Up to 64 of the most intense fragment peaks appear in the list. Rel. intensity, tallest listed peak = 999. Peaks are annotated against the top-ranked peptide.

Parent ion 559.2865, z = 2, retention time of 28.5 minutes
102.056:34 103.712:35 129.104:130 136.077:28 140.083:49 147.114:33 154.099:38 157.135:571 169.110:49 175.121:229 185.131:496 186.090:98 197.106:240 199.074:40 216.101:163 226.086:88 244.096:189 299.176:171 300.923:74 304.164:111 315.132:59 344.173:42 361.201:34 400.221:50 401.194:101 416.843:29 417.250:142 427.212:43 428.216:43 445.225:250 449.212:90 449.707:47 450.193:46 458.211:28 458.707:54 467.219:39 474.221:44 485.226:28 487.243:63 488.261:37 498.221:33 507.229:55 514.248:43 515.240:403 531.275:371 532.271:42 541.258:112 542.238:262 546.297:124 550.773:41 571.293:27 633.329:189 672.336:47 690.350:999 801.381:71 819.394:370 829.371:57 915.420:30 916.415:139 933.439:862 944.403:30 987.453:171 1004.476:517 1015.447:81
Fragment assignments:
m/z 175.12: y1
m/z 304.16: y2
m/z 417.25: y3
m/z 546.30: y4
m/z 633.33: y5
m/z 690.35: y6
m/z 819.39: y7
m/z 933.44: y8
m/z 467.22: y8++
m/z 1004.48: y9
m/z 185.13: b2
m/z 299.18: b3
m/z 428.22: b4
m/z 400.22: y3-NH3
m/z 672.34: y6-H2O
m/z 801.38: y7-H2O
m/z 401.19: y7-H2O++
m/z 915.42: y8-H2O
m/z 916.42: y8-NH3
m/z 458.71: y8-NH3++
m/z 987.45: y9-NH3
m/z 157.14: a2
m/z 550.77: prec-NH3++
m/z 186.09: int AN
m/z 216.10: int NE-CO
m/z 226.09: int NE-H2O
m/z 244.10: int NE
m/z 315.13: int ANE
m/z 102.06: imm E
Plausible peptides: {"IANEGSEIER": "99%"}
Mods: none
Theoretical neutral mass: 1116.5411 Da
Explained intensity: 67%
Bond coverage: 9 of 9
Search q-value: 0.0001
Source protein: 6-phosphogluconolactonase (C122C_0297, A0A9Q3SXU9)
Organism: Leuconostoc gasicomitatum
Measured neutral mass: 1116.558 Da

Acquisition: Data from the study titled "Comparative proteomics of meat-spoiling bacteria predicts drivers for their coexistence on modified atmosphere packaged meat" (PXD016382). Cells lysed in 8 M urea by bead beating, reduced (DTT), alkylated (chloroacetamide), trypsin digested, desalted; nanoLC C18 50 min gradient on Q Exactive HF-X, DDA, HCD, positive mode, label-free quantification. Experimental condition: material: bacterial cells; medium: meat simulation medium; time: exponential growth phase. Digestion was done with trypsin. Fragment spectra were generated by HCD and measured on Q Exactive HF-X.